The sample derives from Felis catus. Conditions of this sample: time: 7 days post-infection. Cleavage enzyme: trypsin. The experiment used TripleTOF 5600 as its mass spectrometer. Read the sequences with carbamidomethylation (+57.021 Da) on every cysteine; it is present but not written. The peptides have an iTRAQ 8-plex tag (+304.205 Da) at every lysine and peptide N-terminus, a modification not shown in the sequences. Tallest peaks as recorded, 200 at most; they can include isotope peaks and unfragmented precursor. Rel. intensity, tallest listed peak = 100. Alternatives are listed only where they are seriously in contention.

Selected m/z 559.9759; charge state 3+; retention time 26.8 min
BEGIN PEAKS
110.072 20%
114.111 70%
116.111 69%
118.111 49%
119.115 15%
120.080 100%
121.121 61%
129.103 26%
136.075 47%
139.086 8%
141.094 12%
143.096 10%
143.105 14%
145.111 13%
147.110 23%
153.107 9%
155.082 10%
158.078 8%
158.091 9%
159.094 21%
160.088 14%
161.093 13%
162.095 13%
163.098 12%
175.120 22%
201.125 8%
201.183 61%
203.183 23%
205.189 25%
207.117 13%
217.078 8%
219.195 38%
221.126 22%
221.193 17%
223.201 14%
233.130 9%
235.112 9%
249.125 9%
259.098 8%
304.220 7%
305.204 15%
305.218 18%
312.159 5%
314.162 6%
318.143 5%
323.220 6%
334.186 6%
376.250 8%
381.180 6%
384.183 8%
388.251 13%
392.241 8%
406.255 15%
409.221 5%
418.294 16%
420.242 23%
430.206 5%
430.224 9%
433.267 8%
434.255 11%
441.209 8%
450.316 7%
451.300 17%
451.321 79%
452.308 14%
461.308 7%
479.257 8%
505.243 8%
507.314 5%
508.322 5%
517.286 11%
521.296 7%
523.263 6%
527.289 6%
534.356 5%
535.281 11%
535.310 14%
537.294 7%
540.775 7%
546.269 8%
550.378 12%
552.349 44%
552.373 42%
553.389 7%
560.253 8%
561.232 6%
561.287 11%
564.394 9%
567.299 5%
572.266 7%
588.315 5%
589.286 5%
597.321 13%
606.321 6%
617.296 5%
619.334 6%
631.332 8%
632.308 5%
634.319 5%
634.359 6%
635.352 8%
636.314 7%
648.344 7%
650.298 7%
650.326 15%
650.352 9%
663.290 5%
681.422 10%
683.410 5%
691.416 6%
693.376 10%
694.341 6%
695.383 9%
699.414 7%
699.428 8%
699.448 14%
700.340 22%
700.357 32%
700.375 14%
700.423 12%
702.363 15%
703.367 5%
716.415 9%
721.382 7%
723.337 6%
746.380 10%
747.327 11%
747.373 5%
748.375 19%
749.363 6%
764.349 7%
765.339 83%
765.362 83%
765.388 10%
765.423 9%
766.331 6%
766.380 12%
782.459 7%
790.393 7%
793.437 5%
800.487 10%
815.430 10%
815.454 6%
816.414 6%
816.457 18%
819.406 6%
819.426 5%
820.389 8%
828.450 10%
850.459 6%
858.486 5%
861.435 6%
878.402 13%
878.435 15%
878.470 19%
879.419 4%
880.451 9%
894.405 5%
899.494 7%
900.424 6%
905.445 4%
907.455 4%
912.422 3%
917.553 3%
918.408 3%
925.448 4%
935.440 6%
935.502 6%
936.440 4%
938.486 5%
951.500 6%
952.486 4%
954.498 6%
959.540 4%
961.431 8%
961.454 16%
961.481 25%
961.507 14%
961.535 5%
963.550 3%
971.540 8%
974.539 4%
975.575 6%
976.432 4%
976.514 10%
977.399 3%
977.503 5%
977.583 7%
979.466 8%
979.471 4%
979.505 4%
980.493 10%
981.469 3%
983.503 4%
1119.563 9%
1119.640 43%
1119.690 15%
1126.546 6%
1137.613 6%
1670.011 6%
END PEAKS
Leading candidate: TEDDLTFTK
Certainty: firm
Other contenders: none
Molecular formula: C60[13C]14H120N16[15N]2O25
Calculated mass: 1676.9082 Da
Precursor error: -1.4 ppm
Bond coverage: 8 of 8
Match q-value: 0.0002
Neutral mass: 1676.906 Da
Order taken from the database: none
Fragment assignments: reporter 114.11; reporter 116.11; reporter 118.11; reporter 119.12; reporter 121.12; b1 406.26; y1 451.32; a2 507.31; b2-H2O 517.29; y2-H2O 534.36; b2 535.31; y2 552.37; b3 650.33; y3-H2O 681.42; y3 699.43; b4 765.36; y4 800.49; b5 878.44; a6 951.50; b6-H2O 961.48; b6 979.51; b7 1126.55